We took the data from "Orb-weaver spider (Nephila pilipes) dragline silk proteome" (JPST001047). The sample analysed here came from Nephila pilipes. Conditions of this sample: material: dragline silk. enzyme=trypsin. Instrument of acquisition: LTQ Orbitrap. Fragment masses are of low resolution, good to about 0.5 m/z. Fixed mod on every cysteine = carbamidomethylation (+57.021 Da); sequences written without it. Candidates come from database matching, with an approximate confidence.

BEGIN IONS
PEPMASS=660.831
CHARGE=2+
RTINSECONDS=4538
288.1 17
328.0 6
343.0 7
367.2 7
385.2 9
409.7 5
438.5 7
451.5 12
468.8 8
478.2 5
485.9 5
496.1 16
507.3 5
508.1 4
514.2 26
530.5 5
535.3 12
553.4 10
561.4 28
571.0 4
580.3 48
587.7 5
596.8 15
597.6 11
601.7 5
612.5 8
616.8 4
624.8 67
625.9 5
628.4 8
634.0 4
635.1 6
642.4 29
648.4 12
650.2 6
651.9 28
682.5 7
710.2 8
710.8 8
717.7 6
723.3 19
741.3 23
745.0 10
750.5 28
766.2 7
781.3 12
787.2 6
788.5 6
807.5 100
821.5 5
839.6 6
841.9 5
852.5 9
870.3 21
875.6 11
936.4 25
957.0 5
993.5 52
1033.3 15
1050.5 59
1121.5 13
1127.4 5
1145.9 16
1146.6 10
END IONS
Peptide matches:
1. AGAAGGEGGIEYIR [very high]
Modified residues: none
Share of listed intensity explained: 60%
Bond coverage: 11 of 13
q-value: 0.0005
Source protein: Major ampullate spidroin 3C variant 1 (MaSp3C1, A0A8X6USJ2)
Location: 2573-2586
Organism: Nephila pilipes
Marked peaks: 288.1 [y(2)], 328.0 [b(5)], 367.2 [b(6)-H2O], 385.2 [b(6)], 468.8 [y(8)++], 496.1 [b(7)-H2O], 514.2 [b(7)], 561.4 [y(11)++], 580.3 [y(4)], 596.8 [y(12)++], 651.9 [precursor-H2O++], 723.3 [b(10)-H2O], 741.3 [b(10)], 750.5 [y(6)], 807.5 [y(7)], 870.3 [b(11)], 936.4 [y(8)], 993.5 [y(9)], 1033.3 [b(12)], 1050.5 [y(10)], 1121.5 [y(11)], 1146.6 [b(13)]